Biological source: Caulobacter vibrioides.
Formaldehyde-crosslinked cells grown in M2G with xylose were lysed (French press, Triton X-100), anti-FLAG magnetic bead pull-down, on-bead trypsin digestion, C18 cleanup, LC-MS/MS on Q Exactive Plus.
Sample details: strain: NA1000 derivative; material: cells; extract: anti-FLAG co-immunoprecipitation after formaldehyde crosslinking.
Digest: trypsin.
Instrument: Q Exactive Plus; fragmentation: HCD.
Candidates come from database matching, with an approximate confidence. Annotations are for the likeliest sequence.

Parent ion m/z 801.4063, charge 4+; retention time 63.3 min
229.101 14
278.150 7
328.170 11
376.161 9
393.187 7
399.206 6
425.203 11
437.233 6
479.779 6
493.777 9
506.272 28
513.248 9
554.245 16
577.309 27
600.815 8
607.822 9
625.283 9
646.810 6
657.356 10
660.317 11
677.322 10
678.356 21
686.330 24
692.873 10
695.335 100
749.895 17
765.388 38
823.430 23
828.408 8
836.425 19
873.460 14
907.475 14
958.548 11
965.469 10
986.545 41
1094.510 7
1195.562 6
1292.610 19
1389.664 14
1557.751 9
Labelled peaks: 229.101 int(PM), 328.170 int(PMV), 376.161 y(2)-17, 393.187 y(2), 399.206 int(PMVA), 425.203 int(PPTE), 437.233 b(8)^2+, 493.777 b(9)^2+, 506.272 y(3), 513.248 int(PMVAN), 554.245 int(PPTEE), 577.309 y(4), 607.822 b(11)^2+, 625.283 int(PPTEEA), 646.810 y(11)^2+, 657.356 b(12)^2+, 660.317 int(PMVANF), 678.356 y(5), 686.330 y(12)-18^2+, 692.873 b(13)^2+, 695.335 y(12)^2+, 749.895 b(14)^2+, 765.388 y(6), 823.430 b(15)^2+, 836.425 y(7), 873.460 b(8), 907.475 b(17)^2+, 958.548 a(9), 965.469 y(8), 986.545 b(9), 1094.510 y(9), 1195.562 y(10), 1292.610 y(11), 1389.664 y(12), 1557.751 y(14)
Proposed peptide: RKGMDTLALPMVANFPAPPTEEASTAIW(+31.99)R
P(correct): 90%
Modified residues: dioxidation on W28
Molecular formula: C141H224N38O43S2
Calculated mass: 3201.5951 Da
Explained intensity: 94%